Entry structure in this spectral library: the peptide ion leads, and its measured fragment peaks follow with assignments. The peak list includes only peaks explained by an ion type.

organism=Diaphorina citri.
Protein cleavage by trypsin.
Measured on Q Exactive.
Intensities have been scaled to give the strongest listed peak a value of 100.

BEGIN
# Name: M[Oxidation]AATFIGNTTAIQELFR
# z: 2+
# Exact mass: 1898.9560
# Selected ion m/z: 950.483
# Peak m/z  norm. int. [%]  annotation
155.0813  7  b2-CH4SO
175.1186  11  y1
191.0846  7  a2
219.0798  35  b2
226.1187  12  b3-CH4SO
290.1177  19  b3
373.1548  14  b4-H2O
391.1630  7  b4
520.2208  16  b5-H2O
538.2342  7  b5
564.3148  7  y4
651.3138  8  b6
692.3721  12  y5
805.4590  6  y6
876.4974  10  y7
977.5353  11  y8
1078.5851  17  y9
1192.6345  11  y10
1232.6382  13  y11-NH3
1249.6539  100  y11
1362.7341  50  y12
1509.8005  29  y13
1610.8475  28  y14
1681.8716  7  y15
END
P(correct): 0.99

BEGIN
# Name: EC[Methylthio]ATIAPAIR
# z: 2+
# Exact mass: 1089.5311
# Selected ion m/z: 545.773
# Peak m/z  norm. int. [%]  annotation
84.0450  11  Imm-E-H2O
86.0967  48  Imm-L/I
173.0919  14  AT internal
175.1188  29  y1
251.0510  33  a2
279.0458  14  b2
433.1173  19  b4-H2O
439.2678  19  y4-NH3
456.2950  56  y4
527.3285  100  y5
640.4109  52  y6
741.4608  33  y7
812.4918  39  y8
END
P(correct): 0.99